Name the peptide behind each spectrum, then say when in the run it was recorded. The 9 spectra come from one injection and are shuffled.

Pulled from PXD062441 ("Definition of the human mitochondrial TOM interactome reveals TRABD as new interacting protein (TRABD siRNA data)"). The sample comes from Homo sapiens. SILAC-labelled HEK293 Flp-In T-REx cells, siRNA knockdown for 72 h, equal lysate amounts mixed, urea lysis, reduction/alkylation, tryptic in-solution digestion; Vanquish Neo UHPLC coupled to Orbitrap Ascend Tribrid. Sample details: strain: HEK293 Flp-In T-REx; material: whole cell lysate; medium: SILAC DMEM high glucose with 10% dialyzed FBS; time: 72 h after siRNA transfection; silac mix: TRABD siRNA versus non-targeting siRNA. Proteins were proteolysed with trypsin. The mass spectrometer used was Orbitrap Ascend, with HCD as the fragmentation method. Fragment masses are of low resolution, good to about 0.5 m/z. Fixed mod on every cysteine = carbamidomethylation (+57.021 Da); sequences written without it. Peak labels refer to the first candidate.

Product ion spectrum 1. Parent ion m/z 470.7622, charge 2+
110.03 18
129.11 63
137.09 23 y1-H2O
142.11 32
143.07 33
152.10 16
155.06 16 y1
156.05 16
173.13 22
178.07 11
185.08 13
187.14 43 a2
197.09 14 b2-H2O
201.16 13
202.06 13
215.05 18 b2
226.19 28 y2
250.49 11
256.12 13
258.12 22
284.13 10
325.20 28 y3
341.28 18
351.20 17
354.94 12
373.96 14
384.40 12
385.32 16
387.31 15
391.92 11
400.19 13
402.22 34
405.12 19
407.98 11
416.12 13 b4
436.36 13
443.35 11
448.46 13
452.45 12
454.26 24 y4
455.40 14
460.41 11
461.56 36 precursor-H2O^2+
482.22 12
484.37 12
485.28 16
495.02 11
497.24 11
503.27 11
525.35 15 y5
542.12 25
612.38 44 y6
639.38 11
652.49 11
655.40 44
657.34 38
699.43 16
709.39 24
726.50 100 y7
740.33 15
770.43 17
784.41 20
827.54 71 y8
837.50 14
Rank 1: LTNSAEVAK[+8.0142] - 99%
Eluted at 15.4 min

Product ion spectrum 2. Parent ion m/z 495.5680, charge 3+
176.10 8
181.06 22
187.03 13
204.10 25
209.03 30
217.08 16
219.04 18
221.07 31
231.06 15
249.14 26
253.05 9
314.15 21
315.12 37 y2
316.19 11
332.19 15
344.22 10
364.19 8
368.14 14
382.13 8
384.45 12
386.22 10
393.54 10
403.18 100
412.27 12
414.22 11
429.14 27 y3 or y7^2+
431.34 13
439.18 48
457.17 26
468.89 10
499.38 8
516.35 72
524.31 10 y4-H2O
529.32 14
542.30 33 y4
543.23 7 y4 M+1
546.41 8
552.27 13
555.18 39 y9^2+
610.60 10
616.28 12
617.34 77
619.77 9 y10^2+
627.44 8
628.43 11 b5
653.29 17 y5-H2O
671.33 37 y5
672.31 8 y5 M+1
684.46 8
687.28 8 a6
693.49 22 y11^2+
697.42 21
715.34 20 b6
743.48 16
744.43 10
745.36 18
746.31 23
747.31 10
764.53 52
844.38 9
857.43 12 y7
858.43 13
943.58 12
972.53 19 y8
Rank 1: VFEHDSVELNCK[+8.0142] - 99%
Eluted at 32.3 min

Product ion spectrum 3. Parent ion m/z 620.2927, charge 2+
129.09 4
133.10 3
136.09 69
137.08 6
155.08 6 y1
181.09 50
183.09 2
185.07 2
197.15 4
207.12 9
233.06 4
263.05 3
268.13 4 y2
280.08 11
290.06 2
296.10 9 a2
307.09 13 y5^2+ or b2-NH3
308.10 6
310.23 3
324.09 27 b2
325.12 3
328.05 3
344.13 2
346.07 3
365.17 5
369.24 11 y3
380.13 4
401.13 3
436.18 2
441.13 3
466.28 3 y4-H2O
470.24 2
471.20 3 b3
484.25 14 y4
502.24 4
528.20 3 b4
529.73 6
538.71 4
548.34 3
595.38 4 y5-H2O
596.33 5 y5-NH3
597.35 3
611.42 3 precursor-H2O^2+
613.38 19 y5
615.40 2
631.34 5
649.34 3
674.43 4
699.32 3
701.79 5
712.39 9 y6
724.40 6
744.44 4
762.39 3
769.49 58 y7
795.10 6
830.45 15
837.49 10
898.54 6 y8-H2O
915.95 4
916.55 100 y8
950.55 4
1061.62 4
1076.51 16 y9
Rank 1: YCFGVEDTLK[+8.0142] - 99%
Eluted at 47.8 min

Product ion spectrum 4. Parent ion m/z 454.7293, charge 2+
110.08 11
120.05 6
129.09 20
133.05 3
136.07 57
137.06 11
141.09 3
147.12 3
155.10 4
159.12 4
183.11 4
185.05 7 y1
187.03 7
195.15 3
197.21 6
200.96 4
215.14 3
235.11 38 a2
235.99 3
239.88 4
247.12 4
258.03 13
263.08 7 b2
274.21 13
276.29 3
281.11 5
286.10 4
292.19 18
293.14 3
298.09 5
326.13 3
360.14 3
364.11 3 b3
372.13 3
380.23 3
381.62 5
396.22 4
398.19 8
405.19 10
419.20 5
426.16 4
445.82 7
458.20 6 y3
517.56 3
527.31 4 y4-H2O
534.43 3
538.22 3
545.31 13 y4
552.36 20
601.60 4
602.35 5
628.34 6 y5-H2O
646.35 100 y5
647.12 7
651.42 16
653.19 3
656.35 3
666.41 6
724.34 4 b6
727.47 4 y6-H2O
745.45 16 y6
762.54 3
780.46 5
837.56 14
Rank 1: YVTSCLR[+10.0083] - 99%
Eluted at 23.0 min

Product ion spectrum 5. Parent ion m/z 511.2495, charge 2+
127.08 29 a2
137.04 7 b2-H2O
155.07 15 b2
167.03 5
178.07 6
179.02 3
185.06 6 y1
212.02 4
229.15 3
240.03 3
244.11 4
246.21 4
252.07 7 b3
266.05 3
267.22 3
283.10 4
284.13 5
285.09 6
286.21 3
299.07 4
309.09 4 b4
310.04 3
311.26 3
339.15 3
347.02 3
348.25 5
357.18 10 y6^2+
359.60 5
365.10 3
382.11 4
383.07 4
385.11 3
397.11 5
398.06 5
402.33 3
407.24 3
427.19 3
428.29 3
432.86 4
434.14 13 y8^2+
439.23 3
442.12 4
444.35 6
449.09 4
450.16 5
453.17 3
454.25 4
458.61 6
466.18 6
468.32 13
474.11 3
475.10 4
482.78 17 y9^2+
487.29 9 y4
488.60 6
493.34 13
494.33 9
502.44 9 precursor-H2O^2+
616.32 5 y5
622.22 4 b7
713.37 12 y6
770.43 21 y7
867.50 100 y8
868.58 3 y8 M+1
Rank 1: GPPGPESQSR[+10.0083] - 99%
Eluted at 13.7 min

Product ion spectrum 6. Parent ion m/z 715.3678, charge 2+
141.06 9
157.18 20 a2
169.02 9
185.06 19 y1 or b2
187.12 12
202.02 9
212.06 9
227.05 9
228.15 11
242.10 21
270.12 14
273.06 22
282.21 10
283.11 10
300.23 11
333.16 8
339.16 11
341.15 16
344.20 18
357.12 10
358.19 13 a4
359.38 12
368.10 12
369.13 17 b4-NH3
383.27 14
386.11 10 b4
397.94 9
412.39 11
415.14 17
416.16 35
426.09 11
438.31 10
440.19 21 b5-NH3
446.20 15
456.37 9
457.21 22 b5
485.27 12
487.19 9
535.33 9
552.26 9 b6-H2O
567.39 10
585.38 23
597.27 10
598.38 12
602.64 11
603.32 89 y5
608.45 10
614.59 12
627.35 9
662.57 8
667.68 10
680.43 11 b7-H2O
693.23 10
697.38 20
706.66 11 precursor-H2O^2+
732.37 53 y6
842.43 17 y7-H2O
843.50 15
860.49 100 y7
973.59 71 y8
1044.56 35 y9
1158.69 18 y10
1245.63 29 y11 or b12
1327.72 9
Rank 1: LASNALQEPSSFR[+10.0083] - 99%
Eluted at 41.0 min

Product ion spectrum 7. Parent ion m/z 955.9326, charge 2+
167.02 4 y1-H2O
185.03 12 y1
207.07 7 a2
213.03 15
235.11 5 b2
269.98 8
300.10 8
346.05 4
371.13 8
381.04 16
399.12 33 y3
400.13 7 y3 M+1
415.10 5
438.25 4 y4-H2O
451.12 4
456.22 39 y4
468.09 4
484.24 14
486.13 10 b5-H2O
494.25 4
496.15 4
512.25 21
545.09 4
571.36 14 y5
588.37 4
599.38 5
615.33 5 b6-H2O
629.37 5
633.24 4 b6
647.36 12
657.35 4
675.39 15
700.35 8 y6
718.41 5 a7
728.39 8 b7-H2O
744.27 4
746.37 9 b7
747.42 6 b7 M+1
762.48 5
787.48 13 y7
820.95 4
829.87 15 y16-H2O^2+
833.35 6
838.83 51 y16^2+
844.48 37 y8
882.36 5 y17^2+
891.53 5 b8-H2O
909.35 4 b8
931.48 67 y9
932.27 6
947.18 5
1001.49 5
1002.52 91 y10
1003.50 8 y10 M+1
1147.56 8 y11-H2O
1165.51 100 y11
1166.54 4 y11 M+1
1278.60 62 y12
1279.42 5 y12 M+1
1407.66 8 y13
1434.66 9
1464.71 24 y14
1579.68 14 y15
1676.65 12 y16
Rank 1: FSPDGELYASGSEDGTLR[+10.0083] - 99%
Eluted at 47.4 min

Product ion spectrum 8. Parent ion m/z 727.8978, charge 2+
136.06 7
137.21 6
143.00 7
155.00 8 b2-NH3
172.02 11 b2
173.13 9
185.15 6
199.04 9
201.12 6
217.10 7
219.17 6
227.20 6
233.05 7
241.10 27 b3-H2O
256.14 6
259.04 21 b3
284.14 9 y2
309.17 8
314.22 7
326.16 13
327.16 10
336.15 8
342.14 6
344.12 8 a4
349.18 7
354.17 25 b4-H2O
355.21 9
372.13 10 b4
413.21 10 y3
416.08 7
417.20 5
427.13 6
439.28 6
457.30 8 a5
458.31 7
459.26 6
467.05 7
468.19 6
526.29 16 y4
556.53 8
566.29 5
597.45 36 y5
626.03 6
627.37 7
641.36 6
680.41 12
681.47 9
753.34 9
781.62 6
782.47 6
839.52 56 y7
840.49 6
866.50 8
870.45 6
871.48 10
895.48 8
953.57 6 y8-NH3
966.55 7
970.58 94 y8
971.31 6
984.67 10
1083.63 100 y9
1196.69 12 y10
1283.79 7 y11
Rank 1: GNSIIMLEALER[+10.0083]V - 99%
Eluted at 68.4 min

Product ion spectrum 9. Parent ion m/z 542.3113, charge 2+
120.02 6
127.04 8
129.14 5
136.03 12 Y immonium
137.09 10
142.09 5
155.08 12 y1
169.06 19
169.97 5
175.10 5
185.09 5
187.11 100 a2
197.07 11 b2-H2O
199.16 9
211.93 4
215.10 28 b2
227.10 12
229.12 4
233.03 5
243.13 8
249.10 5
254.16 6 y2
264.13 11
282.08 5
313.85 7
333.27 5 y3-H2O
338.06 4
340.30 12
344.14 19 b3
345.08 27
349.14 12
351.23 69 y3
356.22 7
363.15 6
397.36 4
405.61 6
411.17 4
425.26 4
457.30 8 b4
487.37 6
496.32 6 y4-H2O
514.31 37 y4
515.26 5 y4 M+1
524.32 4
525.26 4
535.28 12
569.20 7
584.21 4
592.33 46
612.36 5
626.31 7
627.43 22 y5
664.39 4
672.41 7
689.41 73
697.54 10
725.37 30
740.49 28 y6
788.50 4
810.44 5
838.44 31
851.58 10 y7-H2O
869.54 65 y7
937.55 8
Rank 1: DVELLYPVK[+8.0142] - 99%
Eluted at 52.9 min